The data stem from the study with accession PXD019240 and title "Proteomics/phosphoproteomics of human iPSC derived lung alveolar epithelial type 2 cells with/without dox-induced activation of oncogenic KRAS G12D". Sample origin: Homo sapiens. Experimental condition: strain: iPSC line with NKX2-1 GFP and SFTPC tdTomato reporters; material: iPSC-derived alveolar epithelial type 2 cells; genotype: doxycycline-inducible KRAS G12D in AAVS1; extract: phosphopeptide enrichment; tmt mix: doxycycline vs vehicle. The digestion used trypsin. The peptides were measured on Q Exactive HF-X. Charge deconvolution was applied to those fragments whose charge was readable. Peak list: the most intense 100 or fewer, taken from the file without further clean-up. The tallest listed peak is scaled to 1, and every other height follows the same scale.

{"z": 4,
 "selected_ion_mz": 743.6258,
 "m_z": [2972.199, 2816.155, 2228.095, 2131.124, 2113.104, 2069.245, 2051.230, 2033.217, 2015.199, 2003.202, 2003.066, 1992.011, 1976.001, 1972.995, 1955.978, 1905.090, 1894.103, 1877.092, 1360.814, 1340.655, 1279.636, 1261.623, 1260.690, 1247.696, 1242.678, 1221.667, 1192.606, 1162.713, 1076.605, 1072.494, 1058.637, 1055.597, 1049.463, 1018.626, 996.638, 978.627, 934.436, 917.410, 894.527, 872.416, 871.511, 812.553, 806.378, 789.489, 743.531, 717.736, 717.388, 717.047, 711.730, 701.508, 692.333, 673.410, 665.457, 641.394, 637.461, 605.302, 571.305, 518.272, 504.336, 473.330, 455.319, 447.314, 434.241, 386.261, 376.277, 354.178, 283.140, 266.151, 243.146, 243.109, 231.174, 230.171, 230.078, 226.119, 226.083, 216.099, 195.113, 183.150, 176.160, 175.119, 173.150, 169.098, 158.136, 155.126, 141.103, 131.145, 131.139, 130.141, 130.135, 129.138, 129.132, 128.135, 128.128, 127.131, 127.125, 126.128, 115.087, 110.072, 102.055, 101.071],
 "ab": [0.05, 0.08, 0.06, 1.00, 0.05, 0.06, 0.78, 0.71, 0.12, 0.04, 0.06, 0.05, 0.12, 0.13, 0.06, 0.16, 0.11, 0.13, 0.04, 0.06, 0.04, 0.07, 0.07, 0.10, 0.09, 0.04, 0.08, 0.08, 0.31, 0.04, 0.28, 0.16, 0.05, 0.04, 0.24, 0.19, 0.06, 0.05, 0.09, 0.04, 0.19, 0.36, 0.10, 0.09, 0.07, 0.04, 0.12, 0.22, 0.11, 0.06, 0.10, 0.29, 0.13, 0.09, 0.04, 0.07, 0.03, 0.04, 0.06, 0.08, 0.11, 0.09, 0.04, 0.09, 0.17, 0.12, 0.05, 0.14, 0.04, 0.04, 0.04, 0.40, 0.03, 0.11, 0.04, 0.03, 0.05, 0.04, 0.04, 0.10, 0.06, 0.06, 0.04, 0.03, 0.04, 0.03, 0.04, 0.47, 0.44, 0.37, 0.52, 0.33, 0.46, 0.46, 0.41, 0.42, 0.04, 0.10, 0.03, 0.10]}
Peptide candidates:
* NDPK[TMT6plex]PLPQQPPAPANQDQNSSQNTR [90%]
Chemical formula: C121[13C]4H200N39[15N]O44; Precursor error: -0.2 ppm; Backbone bonds with an ion: 10 of 24; Protein: B-cell CLL/lymphoma 9 protein (BCL9, O00512); Species: Homo sapiens; Measured neutral mass: 2970.474 Da; Order taken from the database: N1-D2, P3-L6, P7-Q9, P10-Q16, Q22-T24
Fragment annotation: 101.07 is imm. Q, 126.13 is tag reporter, 127.13 is tag reporter, 127.13 is tag reporter, 128.13 is tag reporter, 128.14 is tag reporter, 129.13 is tag reporter, 129.14 is tag reporter, 130.14 is tag reporter, 130.14 is tag reporter, 131.14 is tag reporter, 131.15 is tag reporter, 175.12 is y1, 230.08 is b2, 230.17 is cleaved tag, 231.17 is cleaved tag isotope, 518.27 is y4, 605.30 is y5, 692.33 is y6, 806.38 is y7, 894.53 is b6, 917.41 is y8-NH3, 934.44 is y8, 1049.46 is y9, 1247.70 is b9